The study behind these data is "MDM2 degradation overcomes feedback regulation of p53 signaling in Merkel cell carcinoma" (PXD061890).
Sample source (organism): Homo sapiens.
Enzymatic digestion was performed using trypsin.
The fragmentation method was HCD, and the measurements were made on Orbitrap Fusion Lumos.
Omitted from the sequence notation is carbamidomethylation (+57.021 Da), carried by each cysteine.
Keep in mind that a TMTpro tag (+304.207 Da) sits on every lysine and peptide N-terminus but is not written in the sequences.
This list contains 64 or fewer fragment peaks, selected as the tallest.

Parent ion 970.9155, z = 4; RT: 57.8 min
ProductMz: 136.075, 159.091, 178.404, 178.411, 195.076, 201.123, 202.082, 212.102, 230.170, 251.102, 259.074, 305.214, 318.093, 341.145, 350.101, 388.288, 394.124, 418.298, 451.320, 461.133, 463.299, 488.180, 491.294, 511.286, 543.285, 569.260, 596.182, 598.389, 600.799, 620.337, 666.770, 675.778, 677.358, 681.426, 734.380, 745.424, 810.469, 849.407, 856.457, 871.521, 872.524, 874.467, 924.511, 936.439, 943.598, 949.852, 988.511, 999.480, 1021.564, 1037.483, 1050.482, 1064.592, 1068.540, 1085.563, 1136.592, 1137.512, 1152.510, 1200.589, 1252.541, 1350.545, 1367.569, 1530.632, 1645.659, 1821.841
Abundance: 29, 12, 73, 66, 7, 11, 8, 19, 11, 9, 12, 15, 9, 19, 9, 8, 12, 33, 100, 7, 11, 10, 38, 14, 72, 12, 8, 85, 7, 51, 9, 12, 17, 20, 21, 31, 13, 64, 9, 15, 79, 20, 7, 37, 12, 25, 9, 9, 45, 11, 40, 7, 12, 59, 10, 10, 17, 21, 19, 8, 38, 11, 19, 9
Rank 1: WEGGDSNSDDYDLESDM(ox)SNGWDPNEM(ox)FK - 99%
Molecular formula: C152[13C]14H236N36[15N]4O63S2 | Matched intensity: 70% | Bonds covered: 19 of 27 | Source protein: Ataxin-2-like protein (ATXN2L, Q8WWM7) | Location: 231-258 | Order not shown by the fragments: L13-W21
Fragment annotation: 451.320 [y1] | 598.389 [y2] | 745.424 [y3] | 874.467 [y4] | 988.511 [y5] | 1085.563 [y6] | 543.285 [y6++] | 1200.589 [y7] | 600.799 [y7++] | 491.294 [b1] | 620.337 [b2] | 677.358 [b3] | 734.380 [b4] | 849.407 [b5] | 936.439 [b6] | 1050.482 [b7] | 1137.512 [b8] | 1252.541 [b9] | 1367.569 [b10] | 1530.632 [b11] | 1645.659 [b12] | 681.426 [y3-CH4SO] | 810.469 [y4-CH4SO] | 856.457 [y4-H2O] | 924.511 [y5-CH4SO] | 1021.564 [y6-CH4SO] | 1068.540 [y6-NH3] | 511.286 [y6-CH4SO++] | 1136.592 [y7-CH4SO] | 1350.545 [b10-NH3] | 463.299 [a1] | 202.082 [internal-SN] | 212.102 [internal-PN] | 318.093 [internal-SDD] | 341.145 [internal-PNE] | 350.101 [internal-SDM(ox)] | 394.124 [internal-DDY] | 488.180 [internal-PNEM(ox)] | 136.075 [imm. Y] | 159.091 [imm. W] | 305.214 [tag ion]